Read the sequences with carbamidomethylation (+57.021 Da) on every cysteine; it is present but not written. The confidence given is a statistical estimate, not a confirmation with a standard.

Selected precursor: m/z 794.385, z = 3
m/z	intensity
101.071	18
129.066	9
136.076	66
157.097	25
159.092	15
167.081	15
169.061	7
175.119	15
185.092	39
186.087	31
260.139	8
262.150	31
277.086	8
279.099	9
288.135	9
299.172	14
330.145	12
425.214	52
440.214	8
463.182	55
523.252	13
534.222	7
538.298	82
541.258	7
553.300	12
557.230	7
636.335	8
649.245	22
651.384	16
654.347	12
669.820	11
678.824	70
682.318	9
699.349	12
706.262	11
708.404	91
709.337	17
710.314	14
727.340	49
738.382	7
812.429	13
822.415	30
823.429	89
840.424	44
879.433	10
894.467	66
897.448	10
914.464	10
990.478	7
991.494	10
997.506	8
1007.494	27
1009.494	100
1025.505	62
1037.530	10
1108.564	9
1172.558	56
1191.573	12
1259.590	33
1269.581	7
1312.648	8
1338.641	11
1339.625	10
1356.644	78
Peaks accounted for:
  175.119 y1+ +R
  262.150 y2+ +S
  425.214 y3+ +Y
  538.298 y4+ +L
  651.384 y5+ +I
  708.404 y6+ +G
  823.429 y7+ +D
  894.467 y8+ +A
  1009.494 y9+ +D
  1172.558 y10+ +Y
  1259.590 y11+ +S
  1356.644 y12+ +P
  678.824 y12++
  288.135 b2+ +WT
  557.230 b5+ +GPD
  727.340 b7+ +GL
  840.424 b8+ +I
  897.448 b9+ +G
  1025.505 b10+ +Q
  1338.641 y12-H2O+
  1339.625 y12-NH3+
  669.820 y12-H2O++
  709.337 b7-H2O+
  822.415 b8-H2O+
  879.433 b9-H2O+
  1007.494 b10-H2O+
  1191.573 b12-H2O+
  260.139 a2+
  699.349 a7+
  812.429 a8+
  997.506 a10+
  157.097 internal PS-CO
  167.081 internal PS-H2O
  185.092 internal PS
  186.087 internal GQ
  279.099 internal YD
  299.172 internal IGQ
  463.182 internal PSYD
  534.222 internal PSYDA
  553.300 internal PDGLIG
  649.245 internal PSYDAD
  101.071 Imm-Q
  136.076 Imm-Y
  159.092 Imm-W
ID: WTGPDGLIGQPSYDADGILYSR
Confidence in the match: 0.98
Formula: C107H157N27O35 | Bonds covered: 17 of 21

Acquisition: Digestion protease: trypsin. The measurements used Orbitrap Exploris 480 as the mass spectrometer and HCD for fragmentation.